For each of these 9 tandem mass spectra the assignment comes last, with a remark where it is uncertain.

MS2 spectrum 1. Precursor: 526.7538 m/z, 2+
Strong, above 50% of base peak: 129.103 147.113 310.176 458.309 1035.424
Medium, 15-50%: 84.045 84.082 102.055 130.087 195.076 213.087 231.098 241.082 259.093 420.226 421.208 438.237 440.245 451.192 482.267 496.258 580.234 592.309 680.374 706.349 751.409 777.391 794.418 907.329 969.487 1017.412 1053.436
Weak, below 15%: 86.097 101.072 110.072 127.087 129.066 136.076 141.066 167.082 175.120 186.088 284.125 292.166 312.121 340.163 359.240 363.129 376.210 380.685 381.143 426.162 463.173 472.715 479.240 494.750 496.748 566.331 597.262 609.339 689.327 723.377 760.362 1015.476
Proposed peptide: EEANK[Carbamyl]QYK (90%)
Peak labels: immonium E-H2O 84.045 | immonium K-NH3 84.082 | immonium Q 101.072 | a1 102.055 | y1-H2O 129.103 | y1-NH3 130.087 | immonium Y 136.076 | y1 147.113 | a2 231.098 | b2-H2O 241.082 | b2 259.093 | y2-H2O 292.166 | y2 310.176 | b3-H2O 312.121 | y3-H2O 420.226 | y3-NH3 421.208 | b4-H2O 426.162 | y3 438.237 | y4-NH3 592.309 | b5-H2O 597.262 | y4 609.339 | y5-NH3 706.349 | y5 723.377 | y6-NH3 777.391 | y6 794.418

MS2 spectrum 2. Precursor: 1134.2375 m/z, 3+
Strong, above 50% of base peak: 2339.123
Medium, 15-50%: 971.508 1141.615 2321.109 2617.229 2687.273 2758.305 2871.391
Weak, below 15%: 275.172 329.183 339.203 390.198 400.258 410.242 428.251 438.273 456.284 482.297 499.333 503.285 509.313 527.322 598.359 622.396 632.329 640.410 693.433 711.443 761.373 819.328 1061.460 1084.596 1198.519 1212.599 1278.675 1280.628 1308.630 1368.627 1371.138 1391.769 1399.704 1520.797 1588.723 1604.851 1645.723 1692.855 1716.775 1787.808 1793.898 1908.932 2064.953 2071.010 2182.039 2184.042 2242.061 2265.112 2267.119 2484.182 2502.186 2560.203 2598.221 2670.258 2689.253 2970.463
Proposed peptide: ASLGVVIAAGGYPGNYNTGDEIHGLPLEEIDGAK with an M+3 precursor (99%)
Peak labels: y3 275.172 | b4 329.183 | y4 390.198 | a5 400.258 | b5-H2O 410.242 | b5 428.251 | y5 503.285 | b6-H2O 509.313 | b6 527.322 | b7-H2O 622.396 | y6 632.329 | b7 640.410 | b8-H2O 693.433 | b8 711.443 | y7 761.373 | y9 971.508 | y10 1084.596 | y11 1141.615 | y12 1278.675 | y25 2+ 1308.630 | y27-NH3 2+ 1371.138 | y13 1391.769 | y14 1520.797 | y16 1692.855 | y17 1793.898 | y19 2071.010 | y21 2242.061 | y22-H2O 2321.109 | y22 2339.123 | y23-H2O 2484.182 | y23 2502.186 | y25-H2O 2598.221 | y26-NH3 2670.258 | y26 2687.273 | y27 2758.305 | y28 2871.391 | y29 2970.463

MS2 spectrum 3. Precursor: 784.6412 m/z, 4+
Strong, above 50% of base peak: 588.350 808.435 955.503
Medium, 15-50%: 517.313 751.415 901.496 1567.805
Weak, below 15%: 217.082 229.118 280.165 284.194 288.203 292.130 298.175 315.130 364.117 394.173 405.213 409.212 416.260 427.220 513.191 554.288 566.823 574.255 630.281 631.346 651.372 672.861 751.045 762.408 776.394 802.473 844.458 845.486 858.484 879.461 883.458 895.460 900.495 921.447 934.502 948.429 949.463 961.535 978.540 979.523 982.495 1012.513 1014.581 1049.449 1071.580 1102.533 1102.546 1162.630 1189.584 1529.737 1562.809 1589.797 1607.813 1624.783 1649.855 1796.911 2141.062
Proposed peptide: GQESEVTGVK[Carbamyl]IHAEVPLSEM[Oxidation]FGYATQLR (40%); else something else (60%)
Peak labels: int. ES 217.082 | int. EV 229.118 | int. PLS-H2O 280.165 | y2 288.203 | int. GYA 292.130 | int. PLS 298.175 | b3 315.130 | int. SEM[Oxidation] 364.117 | y3 416.260 | int. PLSE 427.220 | b5-H2O 513.191 | y4 517.313 | int. PLSEM[Oxidation] 574.255 | y5 588.350 | b6 630.281 | y6 751.415 | y7 808.435 | y8 955.503 | y9 1102.533 | b15-H2O 1589.797 | b15 1607.813

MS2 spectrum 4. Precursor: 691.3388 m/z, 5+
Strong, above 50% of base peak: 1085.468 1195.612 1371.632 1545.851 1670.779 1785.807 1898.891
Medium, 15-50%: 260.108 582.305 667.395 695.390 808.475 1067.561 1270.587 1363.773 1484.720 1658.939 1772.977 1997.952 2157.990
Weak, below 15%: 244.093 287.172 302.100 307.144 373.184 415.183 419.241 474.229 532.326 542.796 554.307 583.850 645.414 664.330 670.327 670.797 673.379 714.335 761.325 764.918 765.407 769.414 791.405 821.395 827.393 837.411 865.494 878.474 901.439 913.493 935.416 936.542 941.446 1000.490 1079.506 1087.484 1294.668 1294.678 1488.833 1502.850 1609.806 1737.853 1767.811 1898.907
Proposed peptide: YPAHLIIGSDQVC[Carbamidomethyl]VLDGEITGKPHTEENAC[Carbamidomethyl]K with an M+1 precursor (99%)
Peak labels: int. DQ 244.093 | int. VC[Carbamidomethyl] 260.108 | int. TGK 287.172 | int. DGE 302.100 | y2 307.144 | int. LDGE 415.183 | int. PAHL 419.241 | int. PAHLI 532.326 | a5 554.307 | b5 582.305 | a6 667.395 | b6 695.390 | b7 808.475 | b8 865.494 | b10 1067.561 | y19 2+ 1079.506 | y9 1085.468 | b11 1195.612 | y11 1270.587 | b12 1294.678 | y12 1371.632 | y13 1484.720 | y15 1670.779 | y16-H2O 1767.811 | y16 1785.807 | y17 1898.891 | y18 1997.952 | y19 2157.990

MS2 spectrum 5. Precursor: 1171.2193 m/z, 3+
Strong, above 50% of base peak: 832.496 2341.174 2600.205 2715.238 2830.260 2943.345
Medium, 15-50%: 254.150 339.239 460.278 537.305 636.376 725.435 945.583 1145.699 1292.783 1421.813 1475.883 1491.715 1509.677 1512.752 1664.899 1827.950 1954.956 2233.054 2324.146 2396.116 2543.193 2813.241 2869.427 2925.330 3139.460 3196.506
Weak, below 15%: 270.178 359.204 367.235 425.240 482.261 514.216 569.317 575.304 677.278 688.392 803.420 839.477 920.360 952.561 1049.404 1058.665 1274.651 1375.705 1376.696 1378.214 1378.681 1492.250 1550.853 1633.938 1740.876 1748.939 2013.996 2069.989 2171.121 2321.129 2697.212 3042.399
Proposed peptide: MAIGPVIDN[Deamidated]GFYYDVDLDHTLTQEDIDALEK (90%)
Peak labels: int. GPV 254.150 | int. IGPV 367.235 | int. PVID 425.240 | y4 460.278 | b6 569.317 | y5 575.304 | y6 688.392 | y7 803.420 | y11 1274.651 | y12 1375.705 | y13 1512.752 | y15 1740.876 | y17 1954.956 | y18 2069.989 | y19 2233.054 | y20 2396.116 | y21 2543.193 | y22 2600.205 | y23-H2O 2697.212 | y23 2715.238 | y24-NH3 2813.241 | y24 2830.260 | y25-H2O 2925.330 | y25 2943.345 | y26 3042.399 | y27 3139.460 | y28 3196.506

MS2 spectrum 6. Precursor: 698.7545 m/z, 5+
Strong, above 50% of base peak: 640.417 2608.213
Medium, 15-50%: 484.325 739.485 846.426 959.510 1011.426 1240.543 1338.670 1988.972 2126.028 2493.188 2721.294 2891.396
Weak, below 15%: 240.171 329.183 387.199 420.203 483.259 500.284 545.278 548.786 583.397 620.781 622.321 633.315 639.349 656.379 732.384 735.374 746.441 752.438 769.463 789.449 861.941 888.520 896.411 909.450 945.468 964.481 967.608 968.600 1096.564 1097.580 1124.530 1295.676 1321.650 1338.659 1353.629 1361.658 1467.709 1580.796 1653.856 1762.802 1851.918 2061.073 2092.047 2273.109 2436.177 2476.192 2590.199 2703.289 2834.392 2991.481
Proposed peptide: K[Carbamyl]TNLVGLLDGYFHHEAAIEGGQHLNVNVMNR (70%); else [Carbamyl]-KTNLVGLLDGYFHHEAAIEGGQHLNVNVMNR (20%)
Peak labels for the leading candidate: int. TNL 329.183 | b3 387.199 | y3 420.203 | b4-NH3 483.259 | b4 500.284 | y9 2+ 548.786 | y5 633.315 | b6-NH3 639.349 | b6 656.379 | y6 732.384 | b7-NH3 752.438 | b7 769.463 | y7 846.426 | y16 2+ 861.941 | y25 3+ 945.468 | y8 959.510 | y26 3+ 964.481 | y9 1096.564 | y12-NH3 1321.650 | y12 1338.670 | y13 1467.709 | y14 1580.796 | y17 1851.918 | y18 1988.972 | y19 2126.028 | y20 2273.109 | y21 2436.177 | y22-NH3 2476.192 | y22 2493.188 | y23-H2O 2590.199 | y23 2608.213 | y24-H2O 2703.289 | y24 2721.294 | y25 2834.392 | y26 2891.396

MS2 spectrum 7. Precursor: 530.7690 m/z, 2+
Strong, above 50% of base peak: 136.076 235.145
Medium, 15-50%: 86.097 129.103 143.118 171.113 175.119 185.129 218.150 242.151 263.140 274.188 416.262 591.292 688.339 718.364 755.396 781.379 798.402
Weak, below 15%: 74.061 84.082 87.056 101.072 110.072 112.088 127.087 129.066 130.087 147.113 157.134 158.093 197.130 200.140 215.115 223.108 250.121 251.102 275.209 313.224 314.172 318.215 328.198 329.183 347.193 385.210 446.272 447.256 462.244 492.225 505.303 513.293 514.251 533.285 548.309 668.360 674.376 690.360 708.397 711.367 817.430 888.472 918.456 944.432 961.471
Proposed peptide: VYSYTEK[Carbamyl]K (90%)
Peak labels: immonium T 74.061 | immonium K-NH3 84.082 | y1-H2O 129.103 | y1-NH3 130.087 | immonium Y 136.076 | y1 147.113 | a2 235.145 | b2 263.140 | y2 318.215 | y3 447.256 | y4 548.309 | y5 711.367 | y6-NH3 781.379 | y6 798.402 | y7-NH3 944.432 | y7 961.471

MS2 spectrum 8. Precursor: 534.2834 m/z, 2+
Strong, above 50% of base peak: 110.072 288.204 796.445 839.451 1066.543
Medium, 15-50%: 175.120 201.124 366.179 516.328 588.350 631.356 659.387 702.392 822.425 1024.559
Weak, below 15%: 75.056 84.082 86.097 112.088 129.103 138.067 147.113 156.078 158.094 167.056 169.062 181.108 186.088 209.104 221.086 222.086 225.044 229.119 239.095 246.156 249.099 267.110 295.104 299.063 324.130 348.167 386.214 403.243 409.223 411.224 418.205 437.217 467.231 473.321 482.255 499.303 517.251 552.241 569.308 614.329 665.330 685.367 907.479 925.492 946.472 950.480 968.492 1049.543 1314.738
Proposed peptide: VEHADIGK[Carbamyl]R (85%); else something else (15%)
Peak labels: immonium L/I 86.097 | immonium H 110.072 | immonium R-NH3 112.088 | y1-NH3 158.094 | y1 175.120 | int. HA-CO 181.108 | a2 201.124 | int. HA 209.104 | b2 229.119 | int. EH-H2O 249.099 | int. EH 267.110 | int. HAD 324.130 | b3-H2O 348.167 | b3 366.179 | y3-NH3 386.214 | y3 403.243 | a4 409.223 | y7-H2O 2+ 411.224 | b4 437.217 | y4-NH3 499.303 | y4 516.328 | b5 552.241 | y5-NH3 614.329 | y5 631.356 | b6 665.330 | y6-NH3 685.367 | y6 702.392 | y7-NH3 822.425 | y7 839.451 | y8-H2O 950.480 | y8 968.492

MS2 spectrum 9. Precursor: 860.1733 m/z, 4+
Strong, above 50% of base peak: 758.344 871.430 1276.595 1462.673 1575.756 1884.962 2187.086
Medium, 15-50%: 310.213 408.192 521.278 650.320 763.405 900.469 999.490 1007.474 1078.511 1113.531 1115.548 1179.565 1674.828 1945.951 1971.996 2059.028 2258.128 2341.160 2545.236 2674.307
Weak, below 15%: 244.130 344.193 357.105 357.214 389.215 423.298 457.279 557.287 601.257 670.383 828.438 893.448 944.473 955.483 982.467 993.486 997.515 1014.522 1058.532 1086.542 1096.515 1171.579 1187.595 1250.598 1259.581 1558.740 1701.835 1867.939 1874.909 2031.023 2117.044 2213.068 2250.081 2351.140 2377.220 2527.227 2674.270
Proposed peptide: DKLEAITEWTAENVHHAIQATADELEIGM[Oxidation]GK with an M+1 precursor (99%)
Peak labels: b2 244.130 | y4-CH4SO 344.193 | b3 357.214 | y4 408.192 | y5-CH4SO 457.279 | y5 521.278 | y6 650.320 | b6 670.383 | y7 763.405 | b8 900.469 | y9 1007.474 | y10 1078.511 | b9 1086.542 | b21-NH3 2+ 1171.579 | y11 1179.565 | b10 1187.595 | y12 1250.598 | b16 1874.909 | b17 1945.951 | a18 2031.023 | b18 2059.028 | b19 2187.086 | y21 2250.081 | b20 2258.128 | b21-H2O 2341.160 | y22 2351.140 | b23-H2O 2527.227 | b23 2545.236 | b24 2674.270

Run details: The sample was obtained from Enterobacter cloacae. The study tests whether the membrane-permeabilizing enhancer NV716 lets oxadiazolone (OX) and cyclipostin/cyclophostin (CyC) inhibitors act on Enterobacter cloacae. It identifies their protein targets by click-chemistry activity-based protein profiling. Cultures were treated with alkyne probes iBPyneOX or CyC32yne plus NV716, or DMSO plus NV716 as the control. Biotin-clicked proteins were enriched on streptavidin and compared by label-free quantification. Proteolysis was carried out with trypsin. Instrument used: Q Exactive Plus. Note that fragments of known charge are reported as if singly charged.